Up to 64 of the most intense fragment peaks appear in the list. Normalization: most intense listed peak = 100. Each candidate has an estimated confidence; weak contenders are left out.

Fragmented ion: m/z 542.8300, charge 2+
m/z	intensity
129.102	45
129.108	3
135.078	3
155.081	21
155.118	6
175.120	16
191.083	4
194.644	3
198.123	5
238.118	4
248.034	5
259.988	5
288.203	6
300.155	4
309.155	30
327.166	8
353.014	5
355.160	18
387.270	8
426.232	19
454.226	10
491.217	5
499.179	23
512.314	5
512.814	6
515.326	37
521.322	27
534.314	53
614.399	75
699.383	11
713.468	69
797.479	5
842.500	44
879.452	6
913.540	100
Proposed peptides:
1. [Carbamyl]-KAEVVQVIR [0.99]
Error: +5.0 ppm; Protein's organism: Homo sapiens; Stretches of unproven order: none
Ion assignments:
| m/z | ion |
|---|---|
| 175.120 | y1 |
| 288.203 | y2 |
| 300.155 | internal AEV |
| 355.160 | b3-NH3 |
| 387.270 | y3 |
| 454.226 | b4-NH3 |
| 515.326 | y4 |
| 534.314 | prec-NH3 2+ |
| 614.399 | y5 |
| 713.468 | y6 |
| 842.500 | y7 |
| 913.540 | y8 |

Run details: Species sampled: Homo sapiens. Conditions of this sample: run type: fraction series; strain: HEK293; material: cells; fraction: 16. The enzyme used for digestion was trypsin. Note that fragmentation was by HCD.